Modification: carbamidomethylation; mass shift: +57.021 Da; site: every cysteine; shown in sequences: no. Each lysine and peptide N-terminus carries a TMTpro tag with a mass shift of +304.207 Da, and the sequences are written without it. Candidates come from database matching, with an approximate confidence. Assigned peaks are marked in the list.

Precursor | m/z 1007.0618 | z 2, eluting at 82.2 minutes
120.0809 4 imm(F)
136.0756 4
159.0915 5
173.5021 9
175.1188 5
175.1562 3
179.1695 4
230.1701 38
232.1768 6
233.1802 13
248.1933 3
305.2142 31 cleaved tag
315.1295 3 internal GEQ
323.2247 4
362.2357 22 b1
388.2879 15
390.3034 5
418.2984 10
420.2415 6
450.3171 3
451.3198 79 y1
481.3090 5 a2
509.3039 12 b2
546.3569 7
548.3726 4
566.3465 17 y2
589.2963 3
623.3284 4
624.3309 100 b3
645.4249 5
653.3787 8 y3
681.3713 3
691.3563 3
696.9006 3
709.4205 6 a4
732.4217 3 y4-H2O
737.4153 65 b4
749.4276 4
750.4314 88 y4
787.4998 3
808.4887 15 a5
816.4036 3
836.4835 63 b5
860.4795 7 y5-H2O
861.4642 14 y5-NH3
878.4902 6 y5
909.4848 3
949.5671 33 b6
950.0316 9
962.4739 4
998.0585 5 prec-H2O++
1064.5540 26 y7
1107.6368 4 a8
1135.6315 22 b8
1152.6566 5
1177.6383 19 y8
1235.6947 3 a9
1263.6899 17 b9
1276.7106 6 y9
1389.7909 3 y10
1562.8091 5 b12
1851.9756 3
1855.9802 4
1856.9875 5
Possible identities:
#1 GFDLVLGEQPSDK | confident, 99%
Formula: C78[13C]14H147N17[15N]4O28
Precursor error: +0.7 ppm
Matched intensity: 77%
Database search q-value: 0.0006
Source protein: RCG46046 (Astn1, A6ID38)
Residues: 526-538
Precursor neutral mass: 2012.109 Da
Order taken from the database: G7-E8

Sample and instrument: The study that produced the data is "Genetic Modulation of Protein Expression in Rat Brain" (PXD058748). The sample under study is from Rattus norvegicus. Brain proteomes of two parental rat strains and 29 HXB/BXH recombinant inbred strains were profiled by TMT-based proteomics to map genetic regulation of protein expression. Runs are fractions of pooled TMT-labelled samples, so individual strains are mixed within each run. Conditions of this sample: material: whole brain. The protease here was trypsin. Instrument: Orbitrap Fusion; fragmentation: HCD.